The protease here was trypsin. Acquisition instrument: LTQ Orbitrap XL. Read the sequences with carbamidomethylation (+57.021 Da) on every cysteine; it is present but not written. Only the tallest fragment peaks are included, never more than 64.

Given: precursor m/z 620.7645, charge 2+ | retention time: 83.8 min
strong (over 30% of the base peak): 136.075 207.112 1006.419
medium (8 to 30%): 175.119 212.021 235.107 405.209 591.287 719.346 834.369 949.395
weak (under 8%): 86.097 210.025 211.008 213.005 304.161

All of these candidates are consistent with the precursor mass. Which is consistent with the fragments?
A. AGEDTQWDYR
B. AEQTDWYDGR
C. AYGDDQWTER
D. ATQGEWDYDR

C

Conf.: 99%
Ions assigned: 136.075 immonium Y, 175.119 y1, 207.112 a2, 235.107 b2, 304.161 y2, 405.209 y3, 591.287 y4, 719.346 y5, 834.369 y6, 949.395 y7, 1006.419 y8